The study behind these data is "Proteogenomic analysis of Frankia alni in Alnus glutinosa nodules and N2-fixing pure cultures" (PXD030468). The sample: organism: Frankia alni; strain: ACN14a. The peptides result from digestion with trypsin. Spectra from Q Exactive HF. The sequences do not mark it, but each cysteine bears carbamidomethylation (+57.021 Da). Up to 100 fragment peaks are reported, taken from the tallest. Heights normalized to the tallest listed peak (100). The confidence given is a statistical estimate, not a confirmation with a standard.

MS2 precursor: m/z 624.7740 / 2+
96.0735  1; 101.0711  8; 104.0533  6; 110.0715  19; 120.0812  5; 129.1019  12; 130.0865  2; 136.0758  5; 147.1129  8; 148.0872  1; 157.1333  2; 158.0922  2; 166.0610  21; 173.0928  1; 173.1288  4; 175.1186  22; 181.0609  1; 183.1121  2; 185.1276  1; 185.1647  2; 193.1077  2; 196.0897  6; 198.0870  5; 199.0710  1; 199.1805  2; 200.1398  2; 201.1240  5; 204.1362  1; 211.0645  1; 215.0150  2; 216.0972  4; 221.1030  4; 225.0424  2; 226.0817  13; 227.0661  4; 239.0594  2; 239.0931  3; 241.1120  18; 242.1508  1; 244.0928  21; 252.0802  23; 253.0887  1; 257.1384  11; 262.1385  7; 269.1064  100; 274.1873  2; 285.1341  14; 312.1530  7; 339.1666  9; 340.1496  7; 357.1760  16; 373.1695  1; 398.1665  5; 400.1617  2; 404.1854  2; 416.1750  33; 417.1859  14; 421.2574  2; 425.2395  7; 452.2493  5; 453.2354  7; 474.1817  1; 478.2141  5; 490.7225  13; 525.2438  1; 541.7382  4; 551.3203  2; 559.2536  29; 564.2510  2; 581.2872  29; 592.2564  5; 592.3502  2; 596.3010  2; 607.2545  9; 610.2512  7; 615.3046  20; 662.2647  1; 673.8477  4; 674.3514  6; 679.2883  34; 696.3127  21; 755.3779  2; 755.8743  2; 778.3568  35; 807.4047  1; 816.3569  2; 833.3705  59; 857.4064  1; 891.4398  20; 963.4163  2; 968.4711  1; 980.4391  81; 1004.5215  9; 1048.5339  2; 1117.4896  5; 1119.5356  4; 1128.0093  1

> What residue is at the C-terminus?
That is arginine (R).

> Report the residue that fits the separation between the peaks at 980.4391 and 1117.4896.
A difference of 137.0505 is observed; it matches histidine (H), residue mass 137.0589.

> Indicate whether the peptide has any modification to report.
No modification to report.

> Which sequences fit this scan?
MHFHDCFVR (0.99)

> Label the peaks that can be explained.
[(175.1186, "y1+"), (274.1873, "y2+"), (421.2574, "y3+"), (581.2872, "y4+"), (696.3127, "y5+"), (833.3705, "y6+"), (417.1859, "y6++"), (980.4391, "y7+"), (490.7225, "y7++"), (1117.4896, "y8+"), (559.2536, "y8++"), (269.1064, "b2+"), (416.1750, "b3+"), (158.0922, "y1-NH3+"), (679.2883, "y5-NH3+"), (340.1496, "y5-NH3++"), (963.4163, "y7-NH3+"), (398.1665, "b3-H2O+"), (241.1120, "a2+"), (257.1384, "int HF-CO"), (285.1341, "int HF"), (400.1617, "int FHD"), (104.0533, "immonium M"), (110.0715, "immonium H"), (120.0812, "immonium F")]

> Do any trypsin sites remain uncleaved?
No missed cleavages.

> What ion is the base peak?
Peak m/z 269.1064 -> b2+: the first 2 residues (MH), charge 1+.

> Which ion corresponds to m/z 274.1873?
The ion y2+ accounts for m/z 274.1873: the last 2 residues (VR), charge 1+.

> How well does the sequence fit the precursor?
Calculated m/z 624.7737 implies an error of +0.5 ppm.